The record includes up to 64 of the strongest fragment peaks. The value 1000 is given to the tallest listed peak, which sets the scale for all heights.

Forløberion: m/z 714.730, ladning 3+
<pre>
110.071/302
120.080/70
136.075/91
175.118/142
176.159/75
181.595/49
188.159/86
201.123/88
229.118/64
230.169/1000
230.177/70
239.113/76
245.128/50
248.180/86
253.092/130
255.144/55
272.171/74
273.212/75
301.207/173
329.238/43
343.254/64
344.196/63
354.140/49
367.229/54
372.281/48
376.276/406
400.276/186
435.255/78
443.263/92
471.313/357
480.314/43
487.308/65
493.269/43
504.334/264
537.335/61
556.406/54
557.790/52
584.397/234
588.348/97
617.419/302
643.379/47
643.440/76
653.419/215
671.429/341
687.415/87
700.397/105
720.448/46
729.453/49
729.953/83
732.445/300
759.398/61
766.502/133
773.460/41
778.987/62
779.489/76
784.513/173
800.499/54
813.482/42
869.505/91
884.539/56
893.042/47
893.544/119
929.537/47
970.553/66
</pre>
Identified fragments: 175.118 y1 +R; 588.348 y6; 687.415 y7 +V; 800.499 y8 +L; 929.537 y9 +E; 367.229 b1 +(tmt)-H; 480.314 b2 +L; 537.335 b3 +G; 700.397 b4 +Y; 813.482 b5 +L; 493.269 b7²⁺ +DG; 557.790 b8²⁺ +E; 110.071 imm H; 136.075 imm Y; 230.169 intact tag
Match: (tmt)-HLGYLDGEVELVSGVVAR
Reliability: confident, 99%
Formula: C93[13C]4H157N24[15N]O29
Calculated monoisotopic mass: 2141.1684 Da
Share of listed intensity explained: 28%
Backbone bonds with an ion: 12 of 17
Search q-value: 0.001
Precursor neutral mass: 2141.168 Da

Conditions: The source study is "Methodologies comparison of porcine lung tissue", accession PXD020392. In terms of species, the sample is from Sus scrofa domesticus. For digestion, trypsin was used. MS2 spectra: HCD, acquired on Orbitrap Fusion Lumos.